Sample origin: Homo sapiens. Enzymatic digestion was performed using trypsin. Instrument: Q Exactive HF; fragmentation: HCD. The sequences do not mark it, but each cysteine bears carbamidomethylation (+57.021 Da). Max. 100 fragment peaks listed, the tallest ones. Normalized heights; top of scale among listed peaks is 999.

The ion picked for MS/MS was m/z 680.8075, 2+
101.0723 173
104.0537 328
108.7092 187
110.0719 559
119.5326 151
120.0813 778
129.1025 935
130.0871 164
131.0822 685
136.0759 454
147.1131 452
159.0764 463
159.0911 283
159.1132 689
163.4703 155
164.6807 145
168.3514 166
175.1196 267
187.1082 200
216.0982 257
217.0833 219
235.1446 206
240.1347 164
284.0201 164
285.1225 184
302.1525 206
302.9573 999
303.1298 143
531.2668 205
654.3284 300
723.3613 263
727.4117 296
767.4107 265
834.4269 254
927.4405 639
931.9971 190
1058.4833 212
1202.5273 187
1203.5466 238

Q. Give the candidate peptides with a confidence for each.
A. {"SAGSMCITQFMK": 0.99}

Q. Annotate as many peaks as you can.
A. 101.0723: Q immonium; 104.0537: M immonium; 120.0813: F immonium; 129.1025: y(1)-H2O; 130.0871: y(1)-NH3; 131.0822: a(2); 147.1131: y(1); 159.0764: b(2); 216.0982: b(3); 285.1225: b(4)-H2O; 303.1298: b(4); 654.3284: y(5); 767.4107: y(6); 927.4405: y(7); 1058.4833: y(8); 1202.5273: y(10)

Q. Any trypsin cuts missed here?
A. Count: 0.

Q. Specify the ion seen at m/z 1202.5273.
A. That's y(10) at m/z 1202.5273, in other words the last 10 residues (GSMCITQFMK), charge 1+.

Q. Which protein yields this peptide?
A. Chromatin assembly factor 1 subunit A (CHAF1A, Q13111), residues 873 to 884.

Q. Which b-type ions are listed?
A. b2, b3 and b4.